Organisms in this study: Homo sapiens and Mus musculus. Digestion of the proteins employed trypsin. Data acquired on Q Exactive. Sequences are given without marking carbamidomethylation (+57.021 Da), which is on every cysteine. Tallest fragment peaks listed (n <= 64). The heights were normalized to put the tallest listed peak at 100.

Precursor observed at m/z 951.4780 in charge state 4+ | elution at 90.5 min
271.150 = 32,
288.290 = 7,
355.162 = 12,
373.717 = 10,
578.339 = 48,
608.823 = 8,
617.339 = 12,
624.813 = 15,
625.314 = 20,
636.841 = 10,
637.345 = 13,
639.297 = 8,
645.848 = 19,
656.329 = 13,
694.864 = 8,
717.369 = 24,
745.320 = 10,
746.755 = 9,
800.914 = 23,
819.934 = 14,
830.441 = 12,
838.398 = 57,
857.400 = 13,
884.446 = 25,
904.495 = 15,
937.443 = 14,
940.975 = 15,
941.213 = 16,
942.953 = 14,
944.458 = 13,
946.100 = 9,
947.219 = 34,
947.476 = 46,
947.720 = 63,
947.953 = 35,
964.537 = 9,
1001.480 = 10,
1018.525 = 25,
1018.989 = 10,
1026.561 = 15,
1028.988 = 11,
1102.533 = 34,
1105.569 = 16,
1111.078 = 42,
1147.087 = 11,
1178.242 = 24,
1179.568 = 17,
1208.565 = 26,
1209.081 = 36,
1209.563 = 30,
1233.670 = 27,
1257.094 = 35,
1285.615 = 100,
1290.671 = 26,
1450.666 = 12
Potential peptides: {"NRPPLPAGTNSKGPPDFSSDEEREPTPVLGSGAAAAGR": "90%"}
Mods: none | Error: +4.2 ppm | Intensity explained: 66% | Bonds covered: 16 of 37 | Protein match: Lamina-associated polypeptide 2, isoform alpha (TMPO, P42166) | Species: Homo sapiens | Stretches of unproven order: N1-R2, P3-L5, P6-A7, G8-T9, P15-D16, S18-D20, E22-T26, P27-V28, G30-R38
Fragment matches:
271.150 = 32 [b2+],
288.290 = 7 [?],
355.162 = 12 [?],
373.717 = 10 [b7++],
578.339 = 48 [b5+],
608.823 = 8 [b12-NH3++],
617.339 = 12 [b12++],
624.813 = 15 [?],
625.314 = 20 [?],
636.841 = 10 [b13-H2O++],
637.345 = 13 [b13-NH3++],
639.297 = 8 [?],
645.848 = 19 [b13++],
656.329 = 13 [?],
694.864 = 8 [?],
717.369 = 24 [y9+],
745.320 = 10 [?],
746.755 = 9 [?],
800.914 = 23 [?],
819.934 = 14 [y17++],
830.441 = 12 [y10+],
838.398 = 57 [y25+++],
857.400 = 13 [y26+++],
884.446 = 25 [y18++],
904.495 = 15 [b9+],
937.443 = 14 [?],
940.975 = 15 [?],
941.213 = 16 [?],
942.953 = 14 [?],
944.458 = 13 [?],
946.100 = 9 [?],
947.219 = 34 [p-NH3++++],
947.476 = 46 [p-NH3++++ isotope],
947.720 = 63 [p-NH3++++ 2nd isotope],
947.953 = 35 [?],
964.537 = 9 [?],
1001.480 = 10 [?],
1018.525 = 25 [b10+],
1018.989 = 10 [?],
1026.561 = 15 [y12+],
1028.988 = 11 [y21++],
1102.533 = 34 [y22++],
1105.569 = 16 [b11+],
1111.078 = 42 [?],
1147.087 = 11 [?],
1178.242 = 24 [y36+++],
1179.568 = 17 [?],
1208.565 = 26 [y24++],
1209.081 = 36 [?],
1209.563 = 30 [?],
1233.670 = 27 [b12+],
1257.094 = 35 [y25++],
1285.615 = 100 [y26++],
1290.671 = 26 [b13+],
1450.666 = 12 [?]